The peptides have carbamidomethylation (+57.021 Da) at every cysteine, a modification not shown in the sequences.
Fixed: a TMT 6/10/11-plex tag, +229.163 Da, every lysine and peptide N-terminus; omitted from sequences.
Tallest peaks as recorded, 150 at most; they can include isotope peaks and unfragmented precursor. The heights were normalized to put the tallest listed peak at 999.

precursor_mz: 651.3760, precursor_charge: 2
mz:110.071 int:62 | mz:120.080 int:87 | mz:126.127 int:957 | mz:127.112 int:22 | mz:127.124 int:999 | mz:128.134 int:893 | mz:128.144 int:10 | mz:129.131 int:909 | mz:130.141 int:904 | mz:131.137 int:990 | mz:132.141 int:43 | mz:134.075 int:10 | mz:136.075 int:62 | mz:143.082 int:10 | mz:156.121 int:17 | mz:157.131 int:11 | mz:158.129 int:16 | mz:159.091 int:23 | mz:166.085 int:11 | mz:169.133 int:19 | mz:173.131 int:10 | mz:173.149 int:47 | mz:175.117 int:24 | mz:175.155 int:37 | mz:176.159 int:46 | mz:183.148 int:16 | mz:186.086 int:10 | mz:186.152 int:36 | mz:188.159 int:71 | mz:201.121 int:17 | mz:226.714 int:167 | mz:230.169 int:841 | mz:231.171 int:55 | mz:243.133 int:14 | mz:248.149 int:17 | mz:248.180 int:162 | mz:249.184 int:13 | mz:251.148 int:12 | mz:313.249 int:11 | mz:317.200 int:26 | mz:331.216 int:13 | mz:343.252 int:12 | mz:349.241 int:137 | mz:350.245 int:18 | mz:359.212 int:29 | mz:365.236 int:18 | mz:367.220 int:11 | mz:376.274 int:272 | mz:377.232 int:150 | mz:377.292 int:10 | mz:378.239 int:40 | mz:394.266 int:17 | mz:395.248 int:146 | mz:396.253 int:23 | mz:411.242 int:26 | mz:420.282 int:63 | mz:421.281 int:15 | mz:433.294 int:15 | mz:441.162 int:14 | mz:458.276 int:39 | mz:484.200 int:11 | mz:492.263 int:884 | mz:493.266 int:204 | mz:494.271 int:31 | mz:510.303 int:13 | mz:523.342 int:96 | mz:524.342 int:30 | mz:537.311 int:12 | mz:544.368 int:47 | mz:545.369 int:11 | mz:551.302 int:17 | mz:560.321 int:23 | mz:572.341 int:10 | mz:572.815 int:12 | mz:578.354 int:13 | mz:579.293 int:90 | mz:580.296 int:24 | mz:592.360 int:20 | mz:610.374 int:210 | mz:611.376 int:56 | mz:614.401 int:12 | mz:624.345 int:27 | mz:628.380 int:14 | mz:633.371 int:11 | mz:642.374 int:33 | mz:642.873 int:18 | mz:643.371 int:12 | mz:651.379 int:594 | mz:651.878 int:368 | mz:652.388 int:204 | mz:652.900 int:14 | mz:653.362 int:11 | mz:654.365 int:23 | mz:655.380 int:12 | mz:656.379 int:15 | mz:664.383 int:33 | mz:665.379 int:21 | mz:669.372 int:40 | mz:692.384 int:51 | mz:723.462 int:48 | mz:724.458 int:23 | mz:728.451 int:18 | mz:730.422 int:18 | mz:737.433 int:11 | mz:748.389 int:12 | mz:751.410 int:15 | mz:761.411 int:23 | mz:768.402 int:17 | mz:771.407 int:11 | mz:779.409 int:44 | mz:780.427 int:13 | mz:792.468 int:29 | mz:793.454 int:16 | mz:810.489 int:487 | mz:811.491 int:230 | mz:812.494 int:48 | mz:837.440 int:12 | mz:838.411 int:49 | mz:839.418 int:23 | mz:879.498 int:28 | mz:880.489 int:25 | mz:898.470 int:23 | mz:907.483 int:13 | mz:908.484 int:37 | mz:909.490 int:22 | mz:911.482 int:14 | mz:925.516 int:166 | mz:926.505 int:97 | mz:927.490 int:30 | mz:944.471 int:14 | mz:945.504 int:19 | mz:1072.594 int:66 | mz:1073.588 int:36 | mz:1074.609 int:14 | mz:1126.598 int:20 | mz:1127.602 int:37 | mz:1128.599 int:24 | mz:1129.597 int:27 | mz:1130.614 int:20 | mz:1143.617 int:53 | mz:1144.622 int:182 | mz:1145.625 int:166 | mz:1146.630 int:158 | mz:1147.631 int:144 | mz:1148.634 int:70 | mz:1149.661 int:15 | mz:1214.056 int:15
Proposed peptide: FDSLSFK [confident, 99%]
Theoretical neutral mass: 1300.7433 Da
Backbone bonds with an ion: 6 of 6
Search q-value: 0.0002
Annotation: 127.12 tag reporter, 131.14 tag reporter, 126.13 tag reporter, 129.13 tag reporter, 130.14 tag reporter, 128.13 tag reporter, 492.26 b2, 230.17 cleaved tag, 651.38 parent 2+, 810.49 y5, 651.88 parent 2+ M+1, 376.27 y1, 811.49 y5 M+1, 610.37 y3, 652.39 parent 2+ M+2, 493.27 b2 M+1, 925.52 y6, 349.24 a1, 926.51 y6 M+1, 523.34 y2, 579.29 b3, 120.08 Imm-F, 611.38 y3 M+1, 231.17 cleaved tag M+1, 692.38 b4, 723.46 y4, 812.49 y5 M+2, 779.41 b5, 132.14 tag reporter M+1, 664.38 a4, 642.37 parent-H2O 2+, 494.27 b2 M+2, 524.34 y2 M+1, 580.30 b3 M+1, 724.46 y4 M+1, 665.38 a4 M+1, 592.36 y3-H2O, 350.25 a1 M+1, 642.87 parent-H2O 2+ M+1, 201.12 int SL, 551.30 a3, 751.41 a5, 652.90 parent 2+ M+3, 643.37 parent-H2O 2+ M+2, 173.13 int SL-CO

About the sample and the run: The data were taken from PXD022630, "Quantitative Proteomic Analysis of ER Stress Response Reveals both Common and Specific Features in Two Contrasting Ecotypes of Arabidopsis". Source organism: Arabidopsis thaliana. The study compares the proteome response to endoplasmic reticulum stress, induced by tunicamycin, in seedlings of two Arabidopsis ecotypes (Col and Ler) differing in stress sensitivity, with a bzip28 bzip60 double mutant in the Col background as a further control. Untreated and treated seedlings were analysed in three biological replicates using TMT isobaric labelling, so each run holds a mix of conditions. Sample conditions: material: whole seedlings. The proteins were cleaved with trypsin. Mass spectrometer: Q Exactive. Fragmentation method: HCD.